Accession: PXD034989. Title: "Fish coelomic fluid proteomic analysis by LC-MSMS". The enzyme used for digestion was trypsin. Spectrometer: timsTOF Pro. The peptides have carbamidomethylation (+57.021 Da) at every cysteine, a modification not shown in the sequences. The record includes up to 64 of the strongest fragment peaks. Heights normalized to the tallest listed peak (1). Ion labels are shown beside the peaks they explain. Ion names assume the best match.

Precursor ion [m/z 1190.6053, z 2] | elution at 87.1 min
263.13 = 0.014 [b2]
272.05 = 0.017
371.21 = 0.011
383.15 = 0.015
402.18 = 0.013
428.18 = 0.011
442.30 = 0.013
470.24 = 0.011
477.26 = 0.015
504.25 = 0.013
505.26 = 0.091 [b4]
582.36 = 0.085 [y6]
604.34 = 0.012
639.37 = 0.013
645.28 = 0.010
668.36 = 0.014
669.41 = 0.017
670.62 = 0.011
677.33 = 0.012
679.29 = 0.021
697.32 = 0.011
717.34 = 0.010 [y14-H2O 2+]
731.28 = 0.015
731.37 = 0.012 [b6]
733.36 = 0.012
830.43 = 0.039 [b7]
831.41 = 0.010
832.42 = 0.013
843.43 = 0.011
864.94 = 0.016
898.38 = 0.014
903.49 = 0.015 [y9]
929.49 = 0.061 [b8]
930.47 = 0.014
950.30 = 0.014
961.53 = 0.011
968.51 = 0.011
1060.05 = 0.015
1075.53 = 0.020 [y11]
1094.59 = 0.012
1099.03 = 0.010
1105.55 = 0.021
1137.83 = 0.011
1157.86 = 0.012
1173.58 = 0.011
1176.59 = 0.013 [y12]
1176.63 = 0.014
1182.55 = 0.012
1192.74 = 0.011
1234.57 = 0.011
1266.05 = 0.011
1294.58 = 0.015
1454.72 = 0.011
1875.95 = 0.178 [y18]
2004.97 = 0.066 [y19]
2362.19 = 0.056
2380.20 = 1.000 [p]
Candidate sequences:
1. YVLEPEVVFQTDGSFSPGPLAK: 90%
Molecular formula: C111H166N24O34
Calculated monoisotopic mass: 2379.1998 Da
Intensity explained: 72%
Cleavages seen: 10 of 21
Source protein: UDP-glucose ceramide glucosyltransferase-like 1 (UGGT1, A0A674DJW3)
Protein positions: 1076-1097
Precursor neutral mass: 2379.196 Da
Order taken from the database: Y1-V2, P5-E6, F9-Q10, D12-G13, S14-S16, P17-K22